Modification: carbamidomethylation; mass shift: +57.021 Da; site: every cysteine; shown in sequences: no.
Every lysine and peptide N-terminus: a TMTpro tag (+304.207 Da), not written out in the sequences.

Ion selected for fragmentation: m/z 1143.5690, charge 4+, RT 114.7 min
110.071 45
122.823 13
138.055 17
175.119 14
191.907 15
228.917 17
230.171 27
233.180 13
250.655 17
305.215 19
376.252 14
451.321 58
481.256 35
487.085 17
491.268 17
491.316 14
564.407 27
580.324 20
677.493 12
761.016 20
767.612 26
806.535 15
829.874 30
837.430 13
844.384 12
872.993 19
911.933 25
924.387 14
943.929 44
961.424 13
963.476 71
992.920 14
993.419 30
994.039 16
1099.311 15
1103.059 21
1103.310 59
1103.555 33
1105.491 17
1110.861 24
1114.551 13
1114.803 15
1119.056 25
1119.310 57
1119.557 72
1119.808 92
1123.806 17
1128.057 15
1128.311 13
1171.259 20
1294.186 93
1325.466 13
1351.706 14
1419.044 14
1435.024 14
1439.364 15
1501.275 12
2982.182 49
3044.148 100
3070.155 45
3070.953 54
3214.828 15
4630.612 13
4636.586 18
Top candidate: ASGTESGS(+79.97)PM(+15.99)AGHGELDPGAFLDQDSECKEELLK [strong, 85%]; alternatively other [very weak, 15%]
Mods: phosphorylation on S8 and oxidation on M10
Formula: C172[13C]21H308N43[15N]6O71PS2
Precursor error: +16.8 ppm
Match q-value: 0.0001
Species: Mus musculus
Observed mass: 4570.247 Da
Explained peaks: 1294.186 y(17)^2, 1119.808 precursor-H3PO4^4+3i, 1119.557 precursor-H3PO4^4+2i, 963.476 b(8)-H3PO4, 451.321 y(1), 1119.310 precursor-H3PO4^4+i, 110.071 immonium H, 943.929 b(17)-H3PO4^2, 993.419 b(17)^2+i, 829.874 b(15)-H3PO4^2, 564.407 y(2), 1119.056 precursor-H3PO4^4, 305.215 tag ion, 994.039 y(11)^2, 806.535 y(4), 376.252 b(1), 992.920 b(17)^2, 1351.706 y(18)^2, 837.430 b(6), 1501.275 y(21)^2, 677.493 y(3)

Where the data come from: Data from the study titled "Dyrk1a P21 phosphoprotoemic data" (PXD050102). Organism: Mus musculus. Experimental condition: material: whole brain; time: postnatal day 21; extract: phosphopeptide immunoaffinity enrichment. Enzymatic digestion was performed using trypsin. The fragmentation method was HCD, and the measurements were made on Orbitrap Fusion.